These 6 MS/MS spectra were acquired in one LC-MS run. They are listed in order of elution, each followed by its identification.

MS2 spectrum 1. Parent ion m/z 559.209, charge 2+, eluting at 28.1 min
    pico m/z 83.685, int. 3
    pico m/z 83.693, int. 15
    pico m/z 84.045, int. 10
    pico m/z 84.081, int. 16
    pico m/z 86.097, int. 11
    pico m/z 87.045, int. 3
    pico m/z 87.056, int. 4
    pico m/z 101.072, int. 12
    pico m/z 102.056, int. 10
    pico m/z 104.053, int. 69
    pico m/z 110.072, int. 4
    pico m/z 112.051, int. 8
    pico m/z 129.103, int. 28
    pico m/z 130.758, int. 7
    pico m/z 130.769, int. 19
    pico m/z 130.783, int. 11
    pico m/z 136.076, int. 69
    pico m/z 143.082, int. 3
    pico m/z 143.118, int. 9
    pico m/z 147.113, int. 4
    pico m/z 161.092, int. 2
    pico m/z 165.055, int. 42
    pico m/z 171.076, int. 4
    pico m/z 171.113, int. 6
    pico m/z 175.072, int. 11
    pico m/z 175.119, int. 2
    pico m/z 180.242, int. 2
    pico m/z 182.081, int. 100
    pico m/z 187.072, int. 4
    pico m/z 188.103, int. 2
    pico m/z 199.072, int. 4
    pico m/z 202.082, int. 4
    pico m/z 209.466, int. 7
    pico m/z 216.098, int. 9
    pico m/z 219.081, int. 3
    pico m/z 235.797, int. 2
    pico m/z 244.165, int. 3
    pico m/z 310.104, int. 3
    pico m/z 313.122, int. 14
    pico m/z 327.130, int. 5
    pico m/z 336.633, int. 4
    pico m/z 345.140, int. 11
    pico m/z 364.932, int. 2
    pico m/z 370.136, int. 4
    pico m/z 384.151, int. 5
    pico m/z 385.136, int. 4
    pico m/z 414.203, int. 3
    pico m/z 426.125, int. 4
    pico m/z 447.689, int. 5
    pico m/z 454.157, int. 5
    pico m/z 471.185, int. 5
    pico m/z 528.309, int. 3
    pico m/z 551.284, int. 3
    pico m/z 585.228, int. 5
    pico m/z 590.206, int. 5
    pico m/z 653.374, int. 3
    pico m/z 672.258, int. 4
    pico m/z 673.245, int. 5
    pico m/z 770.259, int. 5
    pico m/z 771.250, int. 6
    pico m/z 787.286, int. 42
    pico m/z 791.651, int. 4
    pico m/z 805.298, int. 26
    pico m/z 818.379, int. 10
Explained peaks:
| m/z | ion |
|---|---|
| 182.08 | y1 +Y |
| 313.12 | y2 +M |
| 216.10 | b2 +QS |
| 345.14 | b3 +E |
| 805.30 | b8 |
| 199.07 | b2-NH3 |
| 327.13 | b3-H2O |
| 384.15 | b4-H2O |
| 385.14 | b4-NH3 |
| 471.19 | b5-H2O |
| 585.23 | b6-H2O |
| 672.26 | b7-H2O |
| 673.25 | b7-NH3 |
| 787.29 | b8-H2O |
| 101.07 | a1 |
| 188.10 | a2 |
| 187.07 | int(EG) |
| 202.08 | int(SN) |
| 84.05 | E-H2O immonium |
| 87.06 | N immonium |
| 102.06 | E immonium |
| 104.05 | M immonium |
| 136.08 | Y immonium |
Call: QSEGSNSDMY
ID confidence: good, 90%
Calculated mass: 1116.4030 Da | Cleavages seen: 4 of 9 | Stretches of unproven order: Q1-S2, G4-D8

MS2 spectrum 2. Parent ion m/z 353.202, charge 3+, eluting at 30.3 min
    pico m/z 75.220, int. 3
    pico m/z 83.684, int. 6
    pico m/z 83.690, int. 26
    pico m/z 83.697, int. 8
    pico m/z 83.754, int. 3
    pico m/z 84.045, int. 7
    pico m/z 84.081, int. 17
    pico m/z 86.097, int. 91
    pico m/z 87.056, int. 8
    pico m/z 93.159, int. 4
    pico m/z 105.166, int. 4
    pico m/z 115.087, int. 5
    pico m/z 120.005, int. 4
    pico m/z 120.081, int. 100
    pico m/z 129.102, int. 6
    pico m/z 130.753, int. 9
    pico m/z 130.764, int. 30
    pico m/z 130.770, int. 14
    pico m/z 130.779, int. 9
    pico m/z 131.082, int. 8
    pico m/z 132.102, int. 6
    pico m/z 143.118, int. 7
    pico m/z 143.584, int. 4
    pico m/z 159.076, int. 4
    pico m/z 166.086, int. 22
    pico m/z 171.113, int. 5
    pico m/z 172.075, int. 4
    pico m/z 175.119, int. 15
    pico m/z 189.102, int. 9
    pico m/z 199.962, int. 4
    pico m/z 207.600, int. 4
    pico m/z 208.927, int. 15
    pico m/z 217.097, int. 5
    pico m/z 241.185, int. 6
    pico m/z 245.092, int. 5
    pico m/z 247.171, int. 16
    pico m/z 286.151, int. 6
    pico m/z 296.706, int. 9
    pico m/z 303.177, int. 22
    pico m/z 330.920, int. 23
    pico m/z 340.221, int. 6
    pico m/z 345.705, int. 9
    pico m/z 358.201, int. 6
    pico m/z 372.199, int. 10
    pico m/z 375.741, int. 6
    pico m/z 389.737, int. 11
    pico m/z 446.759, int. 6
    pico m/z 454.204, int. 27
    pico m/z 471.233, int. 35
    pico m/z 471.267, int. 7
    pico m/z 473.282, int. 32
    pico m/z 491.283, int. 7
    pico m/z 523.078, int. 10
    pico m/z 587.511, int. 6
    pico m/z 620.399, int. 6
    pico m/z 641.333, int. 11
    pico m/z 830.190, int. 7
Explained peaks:
| m/z | ion |
|---|---|
| 166.09 | y1 +F |
| 620.40 | b5 |
| 389.74 | b7^2 +SA |
| 446.76 | b8^2 +N |
| 345.71 | b6-NH3^2 |
| 84.08 | K-NH3 immonium |
| 87.06 | N immonium |
| 120.08 | F immonium |
Call: KRHVVSANF
ID confidence: good, 90%
Calculated mass: 1056.5829 Da | Cleavages seen: 3 of 8 | Stretches of unproven order: K1-V5, S6-A7

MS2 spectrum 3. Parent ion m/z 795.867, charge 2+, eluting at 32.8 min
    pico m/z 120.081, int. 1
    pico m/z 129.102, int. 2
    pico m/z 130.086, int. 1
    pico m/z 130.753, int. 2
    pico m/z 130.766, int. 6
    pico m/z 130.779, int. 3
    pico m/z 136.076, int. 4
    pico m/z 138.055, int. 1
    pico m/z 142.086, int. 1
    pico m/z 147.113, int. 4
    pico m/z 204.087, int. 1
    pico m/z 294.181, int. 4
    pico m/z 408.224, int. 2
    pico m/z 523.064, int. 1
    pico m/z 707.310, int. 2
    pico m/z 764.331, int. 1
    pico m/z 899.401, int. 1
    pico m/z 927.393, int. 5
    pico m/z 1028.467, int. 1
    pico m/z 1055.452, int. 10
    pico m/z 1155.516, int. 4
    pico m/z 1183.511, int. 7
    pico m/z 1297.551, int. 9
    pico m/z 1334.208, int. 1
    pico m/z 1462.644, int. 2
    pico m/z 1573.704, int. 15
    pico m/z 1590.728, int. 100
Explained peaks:
| m/z | ion |
|---|---|
| 147.11 | y1 +K |
| 294.18 | y2 +F |
| 408.22 | y3 +N |
| 707.31 | b6 |
| 764.33 | b7 +G |
| 927.39 | b8 +Y |
| 1055.45 | b9 +Q |
| 1183.51 | b10 +Q |
| 1297.55 | b11 +N |
| 129.10 | y1-H2O |
| 130.09 | y1-NH3 |
| 899.40 | a8 |
| 1155.52 | a10 |
| 1590.73 | precursor |
| 120.08 | F immonium |
| 136.08 | Y immonium |
Call: SGYQRDGYQQNFK
ID confidence: firm, 99%
Calculated mass: 1589.7223 Da | Cleavages seen: 7 of 12 | Stretches of unproven order: S1-D6

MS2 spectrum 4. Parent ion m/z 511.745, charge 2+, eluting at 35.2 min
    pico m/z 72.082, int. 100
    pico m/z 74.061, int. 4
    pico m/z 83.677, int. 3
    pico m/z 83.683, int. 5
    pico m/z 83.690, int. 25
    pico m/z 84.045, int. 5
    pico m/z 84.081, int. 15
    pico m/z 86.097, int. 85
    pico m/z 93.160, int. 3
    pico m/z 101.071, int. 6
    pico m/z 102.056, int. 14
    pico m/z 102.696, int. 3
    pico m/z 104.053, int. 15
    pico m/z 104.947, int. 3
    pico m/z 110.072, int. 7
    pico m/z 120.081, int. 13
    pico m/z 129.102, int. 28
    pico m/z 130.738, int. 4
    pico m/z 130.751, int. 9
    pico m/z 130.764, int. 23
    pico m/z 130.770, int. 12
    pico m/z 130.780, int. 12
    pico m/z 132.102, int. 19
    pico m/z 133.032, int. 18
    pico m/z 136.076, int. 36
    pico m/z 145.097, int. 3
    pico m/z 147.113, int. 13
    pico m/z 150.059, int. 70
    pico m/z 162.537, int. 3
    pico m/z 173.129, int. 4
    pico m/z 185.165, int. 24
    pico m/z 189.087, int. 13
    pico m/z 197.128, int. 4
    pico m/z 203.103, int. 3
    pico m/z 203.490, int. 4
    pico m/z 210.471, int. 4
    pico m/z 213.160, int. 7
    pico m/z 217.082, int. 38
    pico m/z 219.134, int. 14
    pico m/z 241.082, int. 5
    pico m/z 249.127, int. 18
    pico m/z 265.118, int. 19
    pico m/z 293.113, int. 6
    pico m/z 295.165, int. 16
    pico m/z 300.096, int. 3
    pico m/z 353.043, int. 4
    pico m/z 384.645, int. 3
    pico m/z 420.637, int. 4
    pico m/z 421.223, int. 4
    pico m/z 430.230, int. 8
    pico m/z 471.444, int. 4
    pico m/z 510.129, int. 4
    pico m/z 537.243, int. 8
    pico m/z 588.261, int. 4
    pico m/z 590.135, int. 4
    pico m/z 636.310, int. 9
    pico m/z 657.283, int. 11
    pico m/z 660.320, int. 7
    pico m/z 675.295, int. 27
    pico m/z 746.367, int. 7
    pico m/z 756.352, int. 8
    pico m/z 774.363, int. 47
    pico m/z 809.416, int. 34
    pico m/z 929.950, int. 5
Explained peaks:
| m/z | ion |
|---|---|
| 150.06 | y1 +M |
| 249.13 | y2 +V |
| 588.26 | b5 |
| 675.30 | b6 +S |
| 774.36 | b7 +V |
| 657.28 | b6-H2O |
| 756.35 | b7-H2O |
| 746.37 | a7 |
| 72.08 | V immonium |
| 74.06 | T immonium |
| 84.05 | E-H2O immonium |
| 84.08 | K-NH3 immonium |
| 102.06 | E immonium |
| 104.05 | M immonium |
Call: KENTDSVVM
ID confidence: firm, 99%
Calculated mass: 1021.4750 Da | Cleavages seen: 4 of 8 | Stretches of unproven order: K1-D5

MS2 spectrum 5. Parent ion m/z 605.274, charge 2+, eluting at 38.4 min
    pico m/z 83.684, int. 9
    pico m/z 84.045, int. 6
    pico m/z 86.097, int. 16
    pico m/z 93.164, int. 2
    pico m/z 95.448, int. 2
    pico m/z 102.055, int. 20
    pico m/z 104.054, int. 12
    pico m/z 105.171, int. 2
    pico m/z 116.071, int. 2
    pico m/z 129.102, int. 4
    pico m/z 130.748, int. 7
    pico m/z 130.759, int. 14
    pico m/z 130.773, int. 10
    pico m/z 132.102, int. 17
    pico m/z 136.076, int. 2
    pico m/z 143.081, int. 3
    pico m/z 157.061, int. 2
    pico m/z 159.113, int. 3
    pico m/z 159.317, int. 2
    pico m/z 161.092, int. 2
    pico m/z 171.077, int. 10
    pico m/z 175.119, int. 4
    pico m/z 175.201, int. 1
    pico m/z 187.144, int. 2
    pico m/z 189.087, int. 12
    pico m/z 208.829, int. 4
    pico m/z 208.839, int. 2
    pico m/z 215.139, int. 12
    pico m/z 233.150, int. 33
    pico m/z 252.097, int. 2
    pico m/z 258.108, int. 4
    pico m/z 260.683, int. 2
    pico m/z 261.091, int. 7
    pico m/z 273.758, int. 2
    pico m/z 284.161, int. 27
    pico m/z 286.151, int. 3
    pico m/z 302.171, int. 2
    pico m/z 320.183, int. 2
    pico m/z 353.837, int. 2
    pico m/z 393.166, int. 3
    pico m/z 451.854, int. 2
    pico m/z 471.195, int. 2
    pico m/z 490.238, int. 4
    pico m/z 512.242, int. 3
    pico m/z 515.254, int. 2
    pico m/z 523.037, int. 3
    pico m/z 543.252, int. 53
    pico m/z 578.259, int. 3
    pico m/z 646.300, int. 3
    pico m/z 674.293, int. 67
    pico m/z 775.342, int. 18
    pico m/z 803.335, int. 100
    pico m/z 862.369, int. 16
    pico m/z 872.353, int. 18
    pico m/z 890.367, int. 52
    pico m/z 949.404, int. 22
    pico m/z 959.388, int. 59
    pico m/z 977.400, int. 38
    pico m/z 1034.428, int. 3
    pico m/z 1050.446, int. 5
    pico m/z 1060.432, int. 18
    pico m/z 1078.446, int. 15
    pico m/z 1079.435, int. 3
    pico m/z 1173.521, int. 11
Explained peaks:
| m/z | ion |
|---|---|
| 132.10 | y1 +L |
| 233.15 | y2 +T |
| 320.18 | y3 +S |
| 286.15 | b2 +RE |
| 543.25 | b5 +AGE |
| 674.29 | b6 +M |
| 803.34 | b7 +E |
| 890.37 | b8 +S |
| 977.40 | b9 +S |
| 1078.45 | b10 +T |
| 215.14 | y2-H2O |
| 302.17 | y3-H2O |
| 393.17 | b7-H2O^2 |
| 872.35 | b8-H2O |
| 959.39 | b9-H2O |
| 1060.43 | b10-H2O |
| 515.25 | a5 |
| 646.30 | a6 |
| 775.34 | a7 |
| 862.37 | a8 |
| 949.40 | a9 |
| 1050.45 | a10 |
| 161.09 | int(ST-CO) |
| 171.08 | int(ST-H2O) |
| 189.09 | int(ST) |
| 258.11 | int(EAG) |
| 261.09 | int(EM) |
| 84.05 | E-H2O immonium |
| 86.10 | L/I immonium |
| 102.06 | E immonium |
| 104.05 | M immonium |
Call: REAGEMESSTL
ID confidence: firm, 99%
Calculated mass: 1208.5343 Da | Cleavages seen: 7 of 10 | Stretches of unproven order: R1-E2, A3-E5

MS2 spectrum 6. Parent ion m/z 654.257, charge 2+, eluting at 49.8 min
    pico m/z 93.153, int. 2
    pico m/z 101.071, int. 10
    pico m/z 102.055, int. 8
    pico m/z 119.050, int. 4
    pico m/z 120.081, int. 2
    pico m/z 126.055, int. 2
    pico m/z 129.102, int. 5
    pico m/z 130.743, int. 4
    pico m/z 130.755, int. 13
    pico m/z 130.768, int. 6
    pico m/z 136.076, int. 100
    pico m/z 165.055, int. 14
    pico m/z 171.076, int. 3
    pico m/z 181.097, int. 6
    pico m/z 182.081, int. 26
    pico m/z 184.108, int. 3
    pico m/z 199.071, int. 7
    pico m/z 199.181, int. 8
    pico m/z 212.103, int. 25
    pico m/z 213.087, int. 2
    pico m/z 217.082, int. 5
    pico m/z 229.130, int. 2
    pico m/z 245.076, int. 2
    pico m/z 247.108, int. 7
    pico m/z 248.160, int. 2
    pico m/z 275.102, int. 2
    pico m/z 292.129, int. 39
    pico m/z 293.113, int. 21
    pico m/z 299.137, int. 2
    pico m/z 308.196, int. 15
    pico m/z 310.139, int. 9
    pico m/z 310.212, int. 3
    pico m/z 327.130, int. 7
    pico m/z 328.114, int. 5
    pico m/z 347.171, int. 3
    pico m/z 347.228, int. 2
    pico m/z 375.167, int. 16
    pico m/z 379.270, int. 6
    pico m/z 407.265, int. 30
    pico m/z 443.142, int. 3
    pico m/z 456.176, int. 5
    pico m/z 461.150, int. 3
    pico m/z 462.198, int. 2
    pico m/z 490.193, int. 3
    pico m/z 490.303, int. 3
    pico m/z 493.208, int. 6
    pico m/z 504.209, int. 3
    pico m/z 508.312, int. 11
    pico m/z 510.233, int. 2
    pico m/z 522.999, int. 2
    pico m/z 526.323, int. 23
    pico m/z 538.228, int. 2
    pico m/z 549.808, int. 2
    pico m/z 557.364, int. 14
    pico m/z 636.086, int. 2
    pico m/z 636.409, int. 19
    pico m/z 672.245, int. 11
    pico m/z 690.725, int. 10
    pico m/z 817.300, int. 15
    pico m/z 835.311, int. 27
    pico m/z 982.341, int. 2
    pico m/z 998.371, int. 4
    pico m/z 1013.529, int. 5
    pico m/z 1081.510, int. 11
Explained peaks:
| m/z | ion |
|---|---|
| 182.08 | y1 +Y |
| 310.14 | y2 +Q |
| 217.08 | b2 +ES |
| 461.15 | b4 +ED |
| 672.25 | b6 +PN |
| 835.31 | b7 +Y |
| 998.37 | b8 +Y |
| 292.13 | y2-H2O |
| 293.11 | y2-NH3 |
| 456.18 | y3-NH3 |
| 199.07 | b2-H2O |
| 328.11 | b3-H2O |
| 443.14 | b4-H2O |
| 817.30 | b7-H2O |
| 102.06 | a1 |
| 184.11 | int(PN-CO) |
| 212.10 | int(PN) |
| 213.09 | int(DP) |
| 245.08 | int(ED) |
| 327.13 | int(DPN) |
| 375.17 | int(PNY) |
| 490.19 | int(DPNY) |
| 538.23 | int(PNYY) |
| 101.07 | Q immonium |
| 136.08 | Y immonium |
Call: ESEDPNYYQY
ID confidence: firm, 99%
Calculated mass: 1306.4990 Da | Cleavages seen: 6 of 9 | Stretches of unproven order: E1-S2, E3-D4, P5-N6

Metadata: The sample was sourced from Homo sapiens. Survey of the MHC class I immunopeptidome of primary high-grade serous ovarian cancer tumors to find tumor-specific antigens, including those from non-exonic and aberrantly expressed sequences. Each tumor was analysed separately, with some tumors injected twice; there are no treatment or control groups. The sample: material: ovarian tumor tissue; clinical group: high-grade serous ovarian carcinoma; extract: MHC class I immunoprecipitated peptides (W6/32). Protease treatment was omitted before the peptides were measured. Instrument: Q Exactive HF.